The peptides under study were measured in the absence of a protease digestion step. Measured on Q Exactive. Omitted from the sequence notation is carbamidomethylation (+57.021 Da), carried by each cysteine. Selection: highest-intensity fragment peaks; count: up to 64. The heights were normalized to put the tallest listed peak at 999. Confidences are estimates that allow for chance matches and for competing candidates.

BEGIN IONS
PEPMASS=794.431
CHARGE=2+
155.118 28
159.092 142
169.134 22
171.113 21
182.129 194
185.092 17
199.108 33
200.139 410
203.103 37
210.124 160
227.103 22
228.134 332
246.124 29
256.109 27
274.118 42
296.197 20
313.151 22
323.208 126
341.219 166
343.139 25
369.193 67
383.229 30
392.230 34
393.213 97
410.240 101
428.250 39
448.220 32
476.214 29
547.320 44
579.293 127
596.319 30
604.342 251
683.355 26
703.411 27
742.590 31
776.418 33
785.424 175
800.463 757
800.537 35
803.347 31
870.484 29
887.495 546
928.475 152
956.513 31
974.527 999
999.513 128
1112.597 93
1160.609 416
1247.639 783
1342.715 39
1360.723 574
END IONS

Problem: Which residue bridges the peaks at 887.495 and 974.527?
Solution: Subtraction gives 87.032, which matches the residue mass of serine (S) (87.032).

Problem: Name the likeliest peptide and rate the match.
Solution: QVLSWSSPVGSRTLA - confident

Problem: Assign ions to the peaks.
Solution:
mz,ion
159.09,imm. W
185.09,SP internal
200.14,a2
210.12,b2-H2O
228.13,b2
246.12,SW-CO internal
256.11,SW-H2O internal
274.12,SW internal
323.21,b3-H2O
341.22,b3
410.24,b4-H2O
428.25,b4
547.32,y5
596.32,b5-H2O
604.34,y6
683.36,b6-H2O
703.41,y7
785.42,precursor-H2O++
800.46,y8
887.50,y9
956.51,y10-H2O
974.53,y10
1160.61,y11
1247.64,y12
1342.72,y13-H2O
1360.72,y13

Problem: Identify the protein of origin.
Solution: Sialic acid-binding Ig-like lectin 10 (Siglec10, Q80ZE3, Mus musculus), residues 288 to 302 (shared; other genes: 1).

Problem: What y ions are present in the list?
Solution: y5, y6, y7, y8, y9, y10, y11, y12 and y13.

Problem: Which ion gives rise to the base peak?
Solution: m/z 974.527, ion y10, the last 10 residues (SSPVGSRTLA), charge 1+.